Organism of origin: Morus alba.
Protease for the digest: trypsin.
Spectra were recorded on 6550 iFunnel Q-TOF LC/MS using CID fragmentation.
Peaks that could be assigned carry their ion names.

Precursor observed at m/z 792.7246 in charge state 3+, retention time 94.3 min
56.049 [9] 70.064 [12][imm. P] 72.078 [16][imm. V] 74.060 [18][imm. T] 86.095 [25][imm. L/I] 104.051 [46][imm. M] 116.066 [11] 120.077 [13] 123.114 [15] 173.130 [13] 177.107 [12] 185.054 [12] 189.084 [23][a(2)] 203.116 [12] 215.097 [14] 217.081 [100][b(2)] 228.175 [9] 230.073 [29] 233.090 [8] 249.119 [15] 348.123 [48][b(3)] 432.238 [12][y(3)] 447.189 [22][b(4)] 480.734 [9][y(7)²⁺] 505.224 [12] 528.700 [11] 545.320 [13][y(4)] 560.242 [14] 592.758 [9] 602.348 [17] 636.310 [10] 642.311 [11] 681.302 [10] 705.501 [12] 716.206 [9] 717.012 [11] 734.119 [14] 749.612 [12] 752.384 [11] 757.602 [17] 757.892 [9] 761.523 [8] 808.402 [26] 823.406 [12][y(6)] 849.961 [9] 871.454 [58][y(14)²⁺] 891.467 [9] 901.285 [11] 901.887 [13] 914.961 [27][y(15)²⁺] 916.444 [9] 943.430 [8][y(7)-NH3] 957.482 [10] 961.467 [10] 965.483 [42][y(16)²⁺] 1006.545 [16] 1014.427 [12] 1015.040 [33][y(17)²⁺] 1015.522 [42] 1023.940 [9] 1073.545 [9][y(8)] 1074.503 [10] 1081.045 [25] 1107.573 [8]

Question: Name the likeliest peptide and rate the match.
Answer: SEMVTSPSLEEIIHYDLWAR
ID confidence: high
Close rivals: nothing close